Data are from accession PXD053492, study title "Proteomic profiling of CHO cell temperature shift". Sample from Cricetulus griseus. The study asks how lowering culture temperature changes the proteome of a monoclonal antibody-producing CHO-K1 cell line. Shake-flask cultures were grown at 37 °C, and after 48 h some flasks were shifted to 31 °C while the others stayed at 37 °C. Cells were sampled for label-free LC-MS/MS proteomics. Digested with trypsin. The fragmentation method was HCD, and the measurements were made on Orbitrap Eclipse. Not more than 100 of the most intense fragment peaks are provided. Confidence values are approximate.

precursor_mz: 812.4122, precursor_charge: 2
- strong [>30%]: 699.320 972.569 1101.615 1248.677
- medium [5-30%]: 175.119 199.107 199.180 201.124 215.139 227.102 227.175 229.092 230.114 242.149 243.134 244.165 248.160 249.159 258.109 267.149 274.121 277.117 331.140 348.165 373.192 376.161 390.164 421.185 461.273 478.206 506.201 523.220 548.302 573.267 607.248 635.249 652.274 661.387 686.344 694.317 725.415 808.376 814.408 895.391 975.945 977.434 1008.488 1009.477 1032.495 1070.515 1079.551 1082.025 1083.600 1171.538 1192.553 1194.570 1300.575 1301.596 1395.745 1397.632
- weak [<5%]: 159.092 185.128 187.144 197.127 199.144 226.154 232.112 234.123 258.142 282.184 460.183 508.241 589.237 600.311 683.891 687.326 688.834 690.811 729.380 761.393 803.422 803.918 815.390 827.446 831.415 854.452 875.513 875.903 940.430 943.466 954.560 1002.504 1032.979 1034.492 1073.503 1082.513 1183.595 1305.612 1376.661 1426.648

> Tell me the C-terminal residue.
The residue is lysine (K).

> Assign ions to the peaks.
248.160 = y2 +TK; 461.273 = y4 +NV; 548.302 = y5 +S; 661.387 = y6 +L; 875.513 = y8 +TL; 972.569 = y9 +P; 1101.615 = y10 +E; 1248.677 = y11 +F; 1395.745 = y12 +F; 229.092 = b3 +GGN; 376.161 = b4 +F; 523.220 = b5 +F; 652.274 = b6 +E; 1376.661 = b13; 954.560 = y9-H2O; 1083.600 = y10-H2O; 506.201 = b5-NH3; 635.249 = b6-NH3; 348.165 = a4; 803.422 = precursor-H2O^2; 803.918 = precursor-NH3^2

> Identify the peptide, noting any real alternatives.
GGNFFEPTLLSNVTK
Match probability: 0.90

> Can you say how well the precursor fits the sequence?
Taking 812.4225 as the calculated m/z, the error equals -12.7 ppm.

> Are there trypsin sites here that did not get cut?
No site was missed.

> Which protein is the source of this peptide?
Succinate-semialdehyde dehydrogenase (Aldh5a1, A0A8C2M040), residues 405 to 419 (other genes whose proteins hold it: 2).